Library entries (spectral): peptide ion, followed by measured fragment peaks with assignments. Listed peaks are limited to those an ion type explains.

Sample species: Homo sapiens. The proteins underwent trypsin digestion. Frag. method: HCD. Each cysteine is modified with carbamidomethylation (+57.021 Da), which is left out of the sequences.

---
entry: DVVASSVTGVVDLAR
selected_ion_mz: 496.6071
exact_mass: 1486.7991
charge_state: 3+
mz: [112.087, 141.066, 143.118, 157.133, 158.093, 159.076, 171.113, 173.129, 175.119, 185.129, 187.108, 201.123, 215.103, 229.122, 246.156, 258.146, 314.171, 342.217, 359.240, 371.195, 385.208, 474.268, 541.261, 573.336, 672.403, 729.427, 830.473]
I: [49, 77, 140, 71, 60, 107, 163, 59, 351, 47, 999, 134, 430, 63, 75, 88, 195, 60, 361, 60, 106, 362, 59, 530, 104, 330, 386]
label: ["Imm-R-NH3", "int AS-H2O", "int VA-CO", "int LA-CO", "y1-NH3", "int AS", "int VA", "int VT-CO", "y1", "int LA", "a2", "int VT", "b2", "y4-NH3²⁺", "y2", "int VAS", "b3", "y3-NH3", "y3", "int GVVD", "b4", "y4", "b6-H2O", "y5", "y6", "y7", "y8"]
How sure: almost certain, 99%

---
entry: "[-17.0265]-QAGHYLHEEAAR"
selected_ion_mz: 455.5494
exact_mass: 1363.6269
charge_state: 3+
mz: [84.045, 86.097, 101.071, 102.055, 110.072, 112.087, 136.076, 155.082, 158.092, 167.093, 175.119, 183.076, 195.087, 246.156, 317.192, 349.161, 356.672, 375.852, 377.157, 394.859, 395.684, 413.213, 428.224, 446.237, 449.547, 460.207, 494.745, 512.224, 524.730, 540.219, 557.266, 575.279, 653.305, 712.338]
I: [214, 571, 72, 171, 999, 46, 145, 80, 48, 103, 241, 78, 47, 67, 168, 186, 362, 136, 205, 60, 144, 55, 70, 281, 77, 57, 81, 102, 73, 177, 42, 418, 129, 74]
label: ["a1", "Imm-L/I", "Imm-Q", "Imm-E", "Imm-H", "Imm-R-NH3", "Imm-Y", "a2", "y1-NH3", "int GH-CO", "y1", "b2", "int GH", "y2", "y3", "a4", "y6²⁺", "y9³⁺", "b4", "y10³⁺", "b7²⁺", "y7²⁺", "y4-H2O", "y4", "p-H2O³⁺", "b8²⁺", "y8²⁺", "a5", "b9²⁺", "b5", "y5-H2O", "y5", "b6", "y6"]
How sure: almost certain, 99%

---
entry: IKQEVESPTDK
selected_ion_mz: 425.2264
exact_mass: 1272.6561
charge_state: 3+
mz: [129.103, 130.087, 147.113, 157.097, 185.092, 199.072, 201.124, 217.082, 229.119, 230.624, 240.098, 242.186, 244.130, 257.162, 258.109, 262.140, 274.141, 296.124, 314.135, 345.177, 353.219, 357.177, 363.188, 370.245, 386.203, 401.168, 442.231, 460.241, 481.277, 482.265, 485.275, 499.288, 529.262, 547.273, 580.351, 580.793, 598.359, 658.306, 676.315, 727.405]
I: [544, 90, 165, 46, 41, 58, 60, 55, 76, 97, 51, 107, 41, 41, 127, 251, 47, 61, 120, 53, 58, 69, 262, 53, 47, 102, 187, 995, 113, 56, 96, 264, 160, 999, 60, 76, 183, 419, 663, 78]
label: ["y1-H2O", "y1-NH3", "y1", "int SP-CO", "int SP", "int ES-H2O", "int EV-CO", "int ES", "int EV", "y4²⁺", "int QE-H2O", "b2", "y2-H2O", "int KQ", "int QE", "y2", "y5²⁺", "int ESP-H2O", "int ESP", "y3-H2O", "b3-NH3", "int QEV", "y3", "b3", "int KQE", "int SPTD", "y4-H2O", "y4", "b4-H2O", "b4-NH3", "int KQEV", "b4", "y5-H2O", "y5", "b5-H2O", "y10²⁺", "b5", "y6-H2O", "y6", "b6"]
How sure: almost certain, 99%

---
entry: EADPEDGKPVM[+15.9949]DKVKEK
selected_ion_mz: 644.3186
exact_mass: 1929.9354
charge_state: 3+
mz: [129.102, 130.086, 147.113, 173.092, 183.077, 185.092, 186.124, 199.108, 201.087, 213.087, 227.103, 258.145, 276.156, 298.104, 301.152, 316.114, 342.130, 395.156, 399.151, 404.251, 457.158, 503.319, 513.302, 527.246, 539.284, 545.303, 577.626, 577.961, 587.287, 631.413, 637.861, 663.374, 686.365, 695.375, 727.898, 728.394, 746.440, 750.892, 759.896, 776.422, 799.416, 799.919, 808.422, 865.934, 866.436, 893.481, 1025.599, 1089.597]
I: [780, 90, 200, 468, 483, 124, 188, 231, 195, 85, 331, 111, 185, 397, 94, 110, 300, 86, 118, 207, 70, 99, 77, 408, 999, 345, 97, 180, 74, 119, 287, 87, 129, 444, 77, 93, 127, 132, 355, 356, 132, 150, 838, 133, 160, 98, 328, 637]
label: ["y1-H2O", "y1-NH3", "y1", "a2", "b2-H2O", "int DP-CO", "int GK", "int PE-CO", "b2", "int DP", "int PE", "y2-H2O", "y2", "b3-H2O", "int DGK", "b3", "int DPE", "b4-H2O", "int PEDG", "y3", "int DPED", "y4", "y9-CH4SO²⁺", "int PEDGK", "y14³⁺", "y9²⁺", "y15³⁺", "y15³⁺ isotope", "int PVM[+15.9949]DK", "y5", "y11²⁺", "y12-CH4SO²⁺", "y12-H2O²⁺", "y12²⁺", "y13-CH4SO²⁺", "y13-CH4SO²⁺ isotope", "y6", "y13-H2O²⁺", "y13²⁺", "y14-CH4SO²⁺", "y14-H2O²⁺", "y14-H2O²⁺ isotope", "y14²⁺", "y15²⁺", "y15²⁺ isotope", "y7", "y9-CH4SO", "y9"]
How sure: almost certain, 99%